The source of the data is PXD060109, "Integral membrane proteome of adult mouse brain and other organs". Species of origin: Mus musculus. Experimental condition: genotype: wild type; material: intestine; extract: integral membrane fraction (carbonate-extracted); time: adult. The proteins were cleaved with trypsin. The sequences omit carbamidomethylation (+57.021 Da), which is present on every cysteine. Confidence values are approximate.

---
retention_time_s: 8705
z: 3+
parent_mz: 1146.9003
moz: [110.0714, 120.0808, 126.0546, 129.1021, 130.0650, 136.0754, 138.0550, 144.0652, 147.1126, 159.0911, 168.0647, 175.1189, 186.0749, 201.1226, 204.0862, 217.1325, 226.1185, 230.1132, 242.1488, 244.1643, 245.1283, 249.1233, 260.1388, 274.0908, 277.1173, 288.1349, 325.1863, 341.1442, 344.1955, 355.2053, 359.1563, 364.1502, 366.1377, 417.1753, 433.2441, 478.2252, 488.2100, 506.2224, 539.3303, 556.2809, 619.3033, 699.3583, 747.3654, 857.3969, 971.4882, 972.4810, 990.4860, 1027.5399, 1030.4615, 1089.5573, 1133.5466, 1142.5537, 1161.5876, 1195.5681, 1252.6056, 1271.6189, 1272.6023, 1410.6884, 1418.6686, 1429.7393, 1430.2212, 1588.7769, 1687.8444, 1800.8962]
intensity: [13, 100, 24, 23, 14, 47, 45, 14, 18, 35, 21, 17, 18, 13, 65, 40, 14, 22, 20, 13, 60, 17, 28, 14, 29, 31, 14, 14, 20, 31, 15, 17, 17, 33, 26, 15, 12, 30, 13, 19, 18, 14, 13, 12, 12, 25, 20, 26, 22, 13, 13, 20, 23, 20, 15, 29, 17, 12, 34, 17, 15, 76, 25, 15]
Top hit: FQ[+0.9840]SAAIGALQEASEAYLVGLFEDTNLCAIHAK
Est. probability: 98%
Modifications: deamidation on Q2 | Chemical formula: C153H236N38O50S | Precursor mass error: -0.7 ppm | Observed mass: 3437.679 Da
Explained peaks: imm(H) = 110.0714, imm(F) = 120.0808, y1-H2O = 129.1021, imm(Y) = 136.0754, y1 = 147.1126, y2-NH3 = 201.1226, internal-SAA = 230.1132, internal-LQ = 242.1488, a2 = 249.1233, b2 = 277.1173, y3 = 355.2053, internal-Q[+0.9840]SAA = 359.1563, b3 = 364.1502, b4-H2O = 417.1753, internal-YLVG = 433.2441, a5 = 478.2252, b5-H2O = 488.2100, b5 = 506.2224, y5 = 539.3303, b6 = 619.3033, y6 = 699.3583, b8 = 747.3654, b10-NH3 = 971.4882, y9 = 1027.5399, y10 = 1142.5537, y21²⁺ = 1161.5876, y11 = 1271.6189, y26²⁺ = 1410.6884, y12 = 1418.6686, y14 = 1588.7769, y15 = 1687.8444, y16 = 1800.8962